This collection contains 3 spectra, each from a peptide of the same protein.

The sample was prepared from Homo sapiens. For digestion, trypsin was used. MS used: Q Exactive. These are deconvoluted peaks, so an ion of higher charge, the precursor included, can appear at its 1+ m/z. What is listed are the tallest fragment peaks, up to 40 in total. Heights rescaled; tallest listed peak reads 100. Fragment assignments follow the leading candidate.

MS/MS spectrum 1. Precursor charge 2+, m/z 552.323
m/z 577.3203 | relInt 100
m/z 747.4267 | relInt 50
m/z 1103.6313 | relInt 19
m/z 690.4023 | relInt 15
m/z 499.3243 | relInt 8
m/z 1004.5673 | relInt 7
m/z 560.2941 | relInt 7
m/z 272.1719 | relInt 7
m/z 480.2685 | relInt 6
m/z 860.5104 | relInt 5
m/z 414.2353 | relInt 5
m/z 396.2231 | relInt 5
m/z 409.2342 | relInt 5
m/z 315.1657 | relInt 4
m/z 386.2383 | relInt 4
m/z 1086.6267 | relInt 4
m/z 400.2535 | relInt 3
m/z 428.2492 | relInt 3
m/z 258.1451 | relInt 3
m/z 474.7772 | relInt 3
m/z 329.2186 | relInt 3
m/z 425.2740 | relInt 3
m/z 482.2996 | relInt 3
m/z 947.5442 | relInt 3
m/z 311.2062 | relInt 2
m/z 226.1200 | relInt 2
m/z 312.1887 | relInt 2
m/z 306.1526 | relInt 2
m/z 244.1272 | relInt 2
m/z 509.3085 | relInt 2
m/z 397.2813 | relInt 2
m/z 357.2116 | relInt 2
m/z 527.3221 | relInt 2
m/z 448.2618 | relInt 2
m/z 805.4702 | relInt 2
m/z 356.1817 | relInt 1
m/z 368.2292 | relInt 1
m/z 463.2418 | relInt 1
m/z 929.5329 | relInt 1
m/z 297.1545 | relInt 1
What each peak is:
m/z 272.1719: y2
m/z 409.2342: y3
m/z 480.2685: y4
m/z 577.3203: y5
m/z 690.4023: y6
m/z 747.4267: y7
m/z 860.5104: y8
m/z 947.5442: y9
m/z 1004.5673: y10
m/z 244.1272: b3
m/z 357.2116: b4
m/z 414.2353: b5
m/z 527.3221: b6
m/z 929.5329: b10
m/z 463.2418: y4-17
m/z 560.2941: y5-17
m/z 226.1200: b3-18
m/z 396.2231: b5-18
m/z 509.3085: b6-18
m/z 329.2186: a4
m/z 386.2383: a5
m/z 499.3243: a6
m/z 1103.6313: p
m/z 258.1451: int GSL
m/z 315.1657: int GSLG
Top hit: VGSLGLPAHPR (confidence 99%)

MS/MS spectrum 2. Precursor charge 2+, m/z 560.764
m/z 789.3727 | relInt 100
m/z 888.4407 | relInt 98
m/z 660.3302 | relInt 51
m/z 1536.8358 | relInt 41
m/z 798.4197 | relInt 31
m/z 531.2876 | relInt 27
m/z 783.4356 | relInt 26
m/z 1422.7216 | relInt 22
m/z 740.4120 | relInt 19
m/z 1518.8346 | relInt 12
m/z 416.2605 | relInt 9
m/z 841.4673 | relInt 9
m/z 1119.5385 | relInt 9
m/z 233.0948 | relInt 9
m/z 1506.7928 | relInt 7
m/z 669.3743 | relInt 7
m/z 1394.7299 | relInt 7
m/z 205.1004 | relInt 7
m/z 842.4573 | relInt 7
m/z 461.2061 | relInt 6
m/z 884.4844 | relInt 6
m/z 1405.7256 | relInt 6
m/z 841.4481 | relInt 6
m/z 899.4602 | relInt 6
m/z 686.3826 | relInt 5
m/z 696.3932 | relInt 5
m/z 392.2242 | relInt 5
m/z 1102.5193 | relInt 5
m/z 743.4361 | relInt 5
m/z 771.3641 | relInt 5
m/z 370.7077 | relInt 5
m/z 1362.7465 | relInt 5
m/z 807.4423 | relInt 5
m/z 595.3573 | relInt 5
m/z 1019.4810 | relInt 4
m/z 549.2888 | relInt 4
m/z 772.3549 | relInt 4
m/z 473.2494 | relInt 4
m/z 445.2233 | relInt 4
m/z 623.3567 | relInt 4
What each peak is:
m/z 416.2605: y3
m/z 531.2876: y4
m/z 660.3302: y5
m/z 789.3727: y6
m/z 888.4407: y7
m/z 1019.4810: y8
m/z 233.0948: b2
m/z 461.2061: b4
m/z 771.3641: y6-18
m/z 205.1004: a2
Top hit: TMVEEDLQR (confidence 99%)

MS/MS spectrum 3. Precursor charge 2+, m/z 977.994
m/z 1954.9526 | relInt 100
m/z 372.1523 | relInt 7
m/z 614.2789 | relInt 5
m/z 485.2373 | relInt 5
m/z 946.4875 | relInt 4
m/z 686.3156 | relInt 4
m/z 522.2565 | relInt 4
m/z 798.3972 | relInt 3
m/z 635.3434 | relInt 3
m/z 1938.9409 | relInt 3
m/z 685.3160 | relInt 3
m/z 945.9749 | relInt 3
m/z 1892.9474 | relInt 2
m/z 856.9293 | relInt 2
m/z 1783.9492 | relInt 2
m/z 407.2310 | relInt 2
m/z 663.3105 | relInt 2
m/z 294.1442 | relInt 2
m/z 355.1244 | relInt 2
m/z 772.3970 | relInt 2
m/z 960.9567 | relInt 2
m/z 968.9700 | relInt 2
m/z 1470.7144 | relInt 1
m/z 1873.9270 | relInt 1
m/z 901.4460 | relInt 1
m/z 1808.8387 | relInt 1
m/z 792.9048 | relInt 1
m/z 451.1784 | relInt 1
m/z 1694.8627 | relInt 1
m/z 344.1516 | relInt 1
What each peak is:
m/z 294.1442: y2
m/z 407.2310: y3
m/z 522.2565: y4
m/z 635.3434: y5
m/z 772.3970: y6
m/z 901.4460: y7
m/z 1470.7144: y12
m/z 372.1523: b3
m/z 485.2373: b4
m/z 614.2789: b5
m/z 685.3160: b6
m/z 798.3972: b7
m/z 1808.8387: b15
m/z 1694.8627: y14-17
m/z 355.1244: b3-17
m/z 344.1516: a3
m/z 945.9749: p-64^2+
m/z 968.9700: p-18^2+
m/z 1954.9526: p
Top hit: DQQLEALQQEHLDLM(+15.99)K (confidence 90%)

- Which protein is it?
  Golgin subfamily A member 3 (GOLGA3, Q08378).

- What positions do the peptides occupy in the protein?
  VGSLGLPAHPR (223-233), TMVEEDLQR (664-672), DQQLEALQQEHLDLMK (709-724).

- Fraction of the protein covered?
  A total of 36 of 1498 residues (2%).